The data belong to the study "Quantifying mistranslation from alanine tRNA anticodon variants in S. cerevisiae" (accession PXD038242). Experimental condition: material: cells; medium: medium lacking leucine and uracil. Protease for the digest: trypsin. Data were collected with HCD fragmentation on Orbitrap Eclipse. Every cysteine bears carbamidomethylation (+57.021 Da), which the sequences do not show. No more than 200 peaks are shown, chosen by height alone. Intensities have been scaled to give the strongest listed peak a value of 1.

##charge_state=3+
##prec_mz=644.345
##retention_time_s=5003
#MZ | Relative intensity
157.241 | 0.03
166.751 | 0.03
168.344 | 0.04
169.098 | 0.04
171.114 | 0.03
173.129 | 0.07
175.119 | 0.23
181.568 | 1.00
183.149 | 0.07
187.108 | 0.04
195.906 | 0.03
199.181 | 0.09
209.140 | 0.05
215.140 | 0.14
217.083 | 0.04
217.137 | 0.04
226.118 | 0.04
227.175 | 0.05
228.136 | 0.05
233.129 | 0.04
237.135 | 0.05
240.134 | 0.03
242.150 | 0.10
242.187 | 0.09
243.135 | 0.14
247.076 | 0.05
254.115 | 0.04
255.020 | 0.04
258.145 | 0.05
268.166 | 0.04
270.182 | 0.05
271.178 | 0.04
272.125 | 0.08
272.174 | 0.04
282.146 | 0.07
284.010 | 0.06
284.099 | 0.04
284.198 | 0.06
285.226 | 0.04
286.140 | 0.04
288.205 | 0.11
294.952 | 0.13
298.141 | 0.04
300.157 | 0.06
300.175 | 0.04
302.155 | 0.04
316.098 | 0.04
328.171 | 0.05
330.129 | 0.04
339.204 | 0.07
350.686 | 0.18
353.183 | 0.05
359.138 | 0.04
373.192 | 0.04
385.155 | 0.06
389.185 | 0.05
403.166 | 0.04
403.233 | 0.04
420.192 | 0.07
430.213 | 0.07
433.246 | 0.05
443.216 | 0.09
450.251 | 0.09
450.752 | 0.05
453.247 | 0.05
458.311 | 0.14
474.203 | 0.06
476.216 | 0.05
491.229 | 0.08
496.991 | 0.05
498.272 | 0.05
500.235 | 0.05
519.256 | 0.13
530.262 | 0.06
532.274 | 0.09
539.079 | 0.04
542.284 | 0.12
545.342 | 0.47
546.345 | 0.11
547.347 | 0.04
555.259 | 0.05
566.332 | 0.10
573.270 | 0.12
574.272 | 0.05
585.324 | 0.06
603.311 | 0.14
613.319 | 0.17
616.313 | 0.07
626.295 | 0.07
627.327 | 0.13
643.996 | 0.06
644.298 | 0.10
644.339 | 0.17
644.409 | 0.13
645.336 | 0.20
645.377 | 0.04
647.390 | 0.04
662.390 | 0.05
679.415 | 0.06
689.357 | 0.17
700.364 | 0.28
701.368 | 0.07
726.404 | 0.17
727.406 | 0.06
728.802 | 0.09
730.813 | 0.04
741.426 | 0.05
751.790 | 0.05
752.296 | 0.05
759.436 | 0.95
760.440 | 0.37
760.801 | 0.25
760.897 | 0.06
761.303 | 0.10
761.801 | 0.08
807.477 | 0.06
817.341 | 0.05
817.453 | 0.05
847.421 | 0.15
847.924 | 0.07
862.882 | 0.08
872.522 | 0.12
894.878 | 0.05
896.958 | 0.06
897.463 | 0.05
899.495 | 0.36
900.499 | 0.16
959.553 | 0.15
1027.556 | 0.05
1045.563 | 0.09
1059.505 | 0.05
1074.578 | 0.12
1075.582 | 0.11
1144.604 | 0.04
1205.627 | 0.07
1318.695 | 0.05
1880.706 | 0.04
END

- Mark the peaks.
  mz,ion
175.12,y1
215.14,a2
242.15,internal AVA
243.14,b2
271.18,y2-NH3
282.15,internal EAV-H2O
284.20,internal VAL
288.21,y2
300.16,internal EAV
330.13,internal EEA
443.22,b4
458.31,y3
542.28,b5
545.34,y4
546.35,y4 iso1
547.35,y4 iso2
585.32,a6
603.31,y10++
613.32,b6
726.40,b7
727.41,b7 iso1
741.43,y6-H2O
759.44,y6
760.44,y6 iso1
872.52,y7
959.55,y8
1059.51,b10
1074.58,y9
1075.58,y9 iso1
1205.63,y10
1318.70,y11

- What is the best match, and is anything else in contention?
    LEEAVALMDSIDVSK[Acetyl]IR, high, 99%

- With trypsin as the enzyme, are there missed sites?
  No, none.

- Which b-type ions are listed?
  b2, b4, b5, b6, b7 and b10.

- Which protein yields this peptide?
  IML2-like protein YKR018C (YKR018C, P36114), residues 428 to 444.